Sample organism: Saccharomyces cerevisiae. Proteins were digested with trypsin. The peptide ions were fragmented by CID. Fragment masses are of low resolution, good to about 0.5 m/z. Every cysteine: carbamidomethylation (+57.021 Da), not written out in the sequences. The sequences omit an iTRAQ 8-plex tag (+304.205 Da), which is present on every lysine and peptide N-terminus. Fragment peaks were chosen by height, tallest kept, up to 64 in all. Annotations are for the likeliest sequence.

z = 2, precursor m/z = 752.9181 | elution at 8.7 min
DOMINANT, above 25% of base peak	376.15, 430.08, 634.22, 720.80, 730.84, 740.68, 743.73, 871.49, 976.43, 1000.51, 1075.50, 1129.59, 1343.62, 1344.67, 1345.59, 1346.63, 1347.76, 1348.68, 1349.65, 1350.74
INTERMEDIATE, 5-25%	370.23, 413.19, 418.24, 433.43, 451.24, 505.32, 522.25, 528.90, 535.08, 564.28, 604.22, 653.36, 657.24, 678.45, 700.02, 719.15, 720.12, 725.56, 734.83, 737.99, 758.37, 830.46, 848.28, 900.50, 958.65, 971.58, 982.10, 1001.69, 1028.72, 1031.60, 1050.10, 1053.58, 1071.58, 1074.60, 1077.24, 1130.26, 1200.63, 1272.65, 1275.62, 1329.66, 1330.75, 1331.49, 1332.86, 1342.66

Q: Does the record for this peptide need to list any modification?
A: No modifications to list.

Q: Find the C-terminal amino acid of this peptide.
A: Arginine [R].

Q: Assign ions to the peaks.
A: y4+ 430.08; y6+ 657.24; y7+ 758.37; y8+ 871.49; y9+ 1000.51; y10+ 1129.59; b1+ 376.15; b2+ 505.32; b3+ 634.22; b5+ 848.28; b6+ 976.43; b7+ 1075.50; y4-NH3+ 413.19; b5-H2O+ 830.46; p-H2O++ 743.73; y9+ 13C 1001.69

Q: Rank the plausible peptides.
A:
#1 AEELTQVPSAR | 0.99

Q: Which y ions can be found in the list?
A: y4, y6, y7, y8, y9 and y10.